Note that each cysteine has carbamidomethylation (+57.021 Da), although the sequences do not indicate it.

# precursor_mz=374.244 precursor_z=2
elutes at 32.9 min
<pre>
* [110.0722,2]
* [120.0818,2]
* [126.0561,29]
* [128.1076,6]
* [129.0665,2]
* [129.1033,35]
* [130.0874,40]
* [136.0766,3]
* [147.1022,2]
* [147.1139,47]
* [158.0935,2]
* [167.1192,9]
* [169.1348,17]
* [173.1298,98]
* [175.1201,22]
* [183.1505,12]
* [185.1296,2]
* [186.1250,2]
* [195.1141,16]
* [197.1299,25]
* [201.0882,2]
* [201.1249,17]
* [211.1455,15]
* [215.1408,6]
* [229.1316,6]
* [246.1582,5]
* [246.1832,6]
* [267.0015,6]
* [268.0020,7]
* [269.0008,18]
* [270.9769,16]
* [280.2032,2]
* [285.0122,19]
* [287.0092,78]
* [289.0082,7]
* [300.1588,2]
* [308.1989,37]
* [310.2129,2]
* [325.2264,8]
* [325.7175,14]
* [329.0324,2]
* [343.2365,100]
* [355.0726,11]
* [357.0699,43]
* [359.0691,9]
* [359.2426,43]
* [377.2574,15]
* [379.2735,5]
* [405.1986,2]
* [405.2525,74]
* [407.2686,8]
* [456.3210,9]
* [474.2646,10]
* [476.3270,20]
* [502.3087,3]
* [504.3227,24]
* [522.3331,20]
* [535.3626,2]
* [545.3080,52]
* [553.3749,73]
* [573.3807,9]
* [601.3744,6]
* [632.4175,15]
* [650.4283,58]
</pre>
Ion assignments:
147.1139,y1
246.1832,y2
343.2365,y3
456.3210,y4
553.3749,y5
650.4283,y6
325.7175,y6²⁺
195.1141,b2
405.2525,b4
502.3087,b5
601.3744,b6
129.1033,y1-H2O
130.0874,y1-NH3
325.2264,y3-H2O
167.1192,a2
377.2574,a4
573.3807,a6
308.1989,int(PPL)
310.2129,int(LPV)
407.2686,int(PLPV)
504.3227,int(PPLPV)
Rank 1: PPPLPVK
Probability: 0.99
Mods: none
Formula: C37H62N8O8
Monoisotopic mass: 746.4691 Da
Matched intensity: 47%
Bonds covered: 6 of 6
Source protein: Arf-GAP with SH3 domain, ANK repeat and PH domain-containing protein 3 (ASAP3, Q8TDY4)
Stretches of unproven order: none

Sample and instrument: Taxon: Homo sapiens. The method of fragmentation was HCD.